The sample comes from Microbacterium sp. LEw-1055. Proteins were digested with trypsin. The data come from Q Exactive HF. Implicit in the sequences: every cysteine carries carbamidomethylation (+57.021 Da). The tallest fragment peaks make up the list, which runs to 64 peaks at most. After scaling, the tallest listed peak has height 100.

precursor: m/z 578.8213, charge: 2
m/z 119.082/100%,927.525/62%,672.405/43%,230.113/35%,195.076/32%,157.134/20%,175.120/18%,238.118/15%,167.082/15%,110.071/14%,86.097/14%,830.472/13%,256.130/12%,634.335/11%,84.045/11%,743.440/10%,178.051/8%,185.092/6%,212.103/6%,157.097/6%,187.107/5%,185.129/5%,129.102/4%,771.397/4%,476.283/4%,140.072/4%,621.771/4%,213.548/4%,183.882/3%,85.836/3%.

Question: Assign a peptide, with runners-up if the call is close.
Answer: TQPSAPVTVTR
Assignment confidence: 0.99

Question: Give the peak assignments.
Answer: 84.045 is imm(Q-NH3); 175.120 is y_1; 212.103 is b_2-H2O; 230.113 is b_2; 238.118 is internal PSA-H2O; 256.130 is internal PSA; 476.283 is y_4; 672.405 is y_6; 743.440 is y_7; 830.472 is y_8; 927.525 is y_9

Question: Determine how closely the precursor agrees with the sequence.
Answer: m/z calculated: 578.8197. Resulting error: +2.8 ppm.